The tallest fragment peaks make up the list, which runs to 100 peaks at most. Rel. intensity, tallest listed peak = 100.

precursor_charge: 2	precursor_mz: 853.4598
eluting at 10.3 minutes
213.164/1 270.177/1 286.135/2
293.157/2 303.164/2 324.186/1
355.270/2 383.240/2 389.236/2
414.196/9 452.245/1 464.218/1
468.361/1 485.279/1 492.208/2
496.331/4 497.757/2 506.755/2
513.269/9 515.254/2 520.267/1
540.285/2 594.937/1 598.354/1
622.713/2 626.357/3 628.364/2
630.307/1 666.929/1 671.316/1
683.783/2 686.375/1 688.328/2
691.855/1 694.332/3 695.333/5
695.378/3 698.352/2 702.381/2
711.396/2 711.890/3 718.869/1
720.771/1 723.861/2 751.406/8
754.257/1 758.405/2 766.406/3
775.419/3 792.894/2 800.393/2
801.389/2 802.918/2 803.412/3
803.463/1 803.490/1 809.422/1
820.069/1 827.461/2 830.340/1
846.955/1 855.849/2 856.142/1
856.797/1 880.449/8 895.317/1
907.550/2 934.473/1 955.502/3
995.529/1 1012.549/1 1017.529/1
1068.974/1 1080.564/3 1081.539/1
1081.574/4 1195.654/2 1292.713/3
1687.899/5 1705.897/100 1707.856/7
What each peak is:
- 389.236: y3 +ELK
- 751.406: y6 +PQH
- 880.449: y7 +E
- 1080.564: y9 +SL
- 1292.713: y11 +VL
- 775.419: y13(2+) +EQ
- 286.135: b2 +[Carbamidomethyl]-VE
- 414.196: b3 +Q
- 513.269: b4 +V
- 955.502: b8
- 723.861: b12(2+)
- 702.381: y12-NH3(2+)
- 766.406: y13-H2O(2+)
- 695.378: b6-H2O
- 1705.897: precursor
Peptide candidates:
#1 [Carbamidomethyl]-VEQVLSLEPQHELK (confidence 90%)
PTMs: carbamidomethylation on the N-terminus | Share of listed intensity explained: 57% | Backbone bonds with an ion: 9 of 13 | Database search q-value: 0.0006 | From protein: Vesicle-associated membrane protein-associated protein B (Vapb, Q9QY76) | Measured neutral mass: 1704.905 Da

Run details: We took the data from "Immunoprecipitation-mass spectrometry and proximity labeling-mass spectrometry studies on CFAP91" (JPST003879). The sample is from Mus musculus. Experimental condition: method: nanoLC-MS/MS, timsTOF Pro. Digestion enzyme: trypsin.